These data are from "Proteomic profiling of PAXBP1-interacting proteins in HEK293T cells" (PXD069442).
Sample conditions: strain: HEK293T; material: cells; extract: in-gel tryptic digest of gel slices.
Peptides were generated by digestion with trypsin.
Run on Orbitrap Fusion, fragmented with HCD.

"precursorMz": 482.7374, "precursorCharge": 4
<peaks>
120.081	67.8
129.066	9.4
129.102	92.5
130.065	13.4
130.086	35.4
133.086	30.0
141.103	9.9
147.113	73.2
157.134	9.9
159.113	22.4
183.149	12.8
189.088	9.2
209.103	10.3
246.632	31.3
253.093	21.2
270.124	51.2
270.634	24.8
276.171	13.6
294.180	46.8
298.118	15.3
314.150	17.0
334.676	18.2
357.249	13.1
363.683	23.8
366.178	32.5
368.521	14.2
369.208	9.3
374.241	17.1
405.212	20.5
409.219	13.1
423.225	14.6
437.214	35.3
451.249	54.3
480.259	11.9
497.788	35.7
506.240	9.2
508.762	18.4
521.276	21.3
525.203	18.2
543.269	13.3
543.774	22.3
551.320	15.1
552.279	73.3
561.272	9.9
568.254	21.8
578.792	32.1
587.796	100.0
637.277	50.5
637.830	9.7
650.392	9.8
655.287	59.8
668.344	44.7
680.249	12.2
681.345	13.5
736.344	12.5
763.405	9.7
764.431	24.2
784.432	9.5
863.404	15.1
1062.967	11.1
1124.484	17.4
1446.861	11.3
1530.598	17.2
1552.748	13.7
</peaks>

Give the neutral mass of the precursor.
1926.920 Da, from (m/z − 1.00728) × 4.

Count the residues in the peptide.
It has 17 residues.

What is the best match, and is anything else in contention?
* LDHAMSVASDHNVKEFK	0.99

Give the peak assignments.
[(120.081, "imm F"), (129.102, "y1-H2O"), (130.086, "y1-NH3"), (147.113, "y1"), (209.103, "internal HA"), (253.093, "internal DH"), (276.171, "y2-H2O"), (294.180, "y2"), (366.178, "b3"), (368.521, "y9^3+"), (405.212, "y3-H2O"), (409.219, "a4"), (423.225, "y3"), (437.214, "b4"), (451.249, "y7^2+"), (508.762, "y8^2+"), (543.269, "y9-H2O^2+"), (551.320, "y4"), (552.279, "y9^2+"), (568.254, "b5"), (578.792, "y10-H2O^2+"), (587.796, "y10^2+"), (637.277, "b6-H2O"), (650.392, "y5"), (655.287, "b6"), (736.344, "b7-H2O"), (764.431, "y6")]

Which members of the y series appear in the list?
y1, y2, y3, y4, y5, y6, y7, y8, y9 and y10.

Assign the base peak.
At m/z 587.796: y10^2+, corresponding to the last 10 residues (ASDHNVKEFK), charge 2+.